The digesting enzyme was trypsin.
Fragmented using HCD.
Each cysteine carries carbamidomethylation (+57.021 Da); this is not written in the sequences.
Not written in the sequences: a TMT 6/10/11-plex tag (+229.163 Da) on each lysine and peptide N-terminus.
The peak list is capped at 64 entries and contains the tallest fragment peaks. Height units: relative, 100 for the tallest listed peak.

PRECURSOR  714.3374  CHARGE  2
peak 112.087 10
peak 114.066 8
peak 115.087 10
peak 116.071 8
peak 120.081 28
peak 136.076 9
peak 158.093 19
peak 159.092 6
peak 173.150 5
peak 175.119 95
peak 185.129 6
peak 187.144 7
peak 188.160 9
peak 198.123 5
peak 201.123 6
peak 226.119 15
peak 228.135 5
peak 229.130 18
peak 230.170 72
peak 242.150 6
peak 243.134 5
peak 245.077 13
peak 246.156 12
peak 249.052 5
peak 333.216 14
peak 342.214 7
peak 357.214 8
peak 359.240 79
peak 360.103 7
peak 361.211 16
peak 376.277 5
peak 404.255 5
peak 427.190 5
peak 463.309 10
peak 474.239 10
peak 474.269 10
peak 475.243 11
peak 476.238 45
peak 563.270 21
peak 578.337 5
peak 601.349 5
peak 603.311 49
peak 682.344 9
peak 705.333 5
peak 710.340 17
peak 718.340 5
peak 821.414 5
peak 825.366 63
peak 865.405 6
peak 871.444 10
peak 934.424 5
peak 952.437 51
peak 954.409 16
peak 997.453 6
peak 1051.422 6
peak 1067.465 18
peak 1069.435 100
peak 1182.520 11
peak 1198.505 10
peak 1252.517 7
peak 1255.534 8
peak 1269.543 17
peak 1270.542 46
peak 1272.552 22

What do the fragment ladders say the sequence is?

Given a precursor m/z of 714.3374 and a charge of 2+, the neutral mass equals 1426.660 Da.

y ladder, read from the C-terminal end, beginning with water plus a proton (19.018):
y1 175.119: +156.101 = R
y2 246.156: +71.037 = A
y3 359.240: +113.084 = L/I
y4 474.269: +115.029 = D
y5 603.311: +129.042 = E
y6 718.340: +115.029 = D
y7 865.405: +147.065 = F
y8 952.437: +87.032 = S
y9 1067.465: +115.028 = D
From the last y ion to the whole peptide (MH+): 360.20 = M with the terminal +229.16

b series, N-terminal residue first, counted from a proton (1.007):
b1 361.211: +360.204 = M with the terminal +229.16
b2 476.238: +115.027 = D
b3 563.270: +87.032 = S
b4 710.340: +147.070 = F
b5 825.366: +115.026 = D
b6 954.409: +129.043 = E
b7 1069.435: +115.026 = D
b8 1182.520: +113.085 = L/I
From the last b ion to the whole peptide (MH+, less water): 227.14 = maybe A + R, or L/I + N, or Q + V; order not shown

Sequence matched: MDSFDEDLAR (theoretical mass 1426.660 Da). The ladders do not distinguish L from I.

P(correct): 0.99
Marked peaks: b7 1069.435, y1 175.119, y3 359.240, intact tag 230.170, b5 825.366, y8 952.437, y5 603.311, b2 476.238, imm F 120.081, b3 563.270, y1-NH3 158.093, y2-NH3 229.130, y9 1067.465, b4 710.340, b6 954.409, b1 361.211, a1 333.216, internal DE 245.077, y2 246.156, b8 1182.520, y4 474.269, imm R-NH3 112.087, a4 682.344, internal DED 360.103, y3-NH3 342.214, y7 865.405, internal LA 185.129, b7-H2O 1051.422, precursor-H2O^2 705.333, y6 718.340, y8-H2O 934.424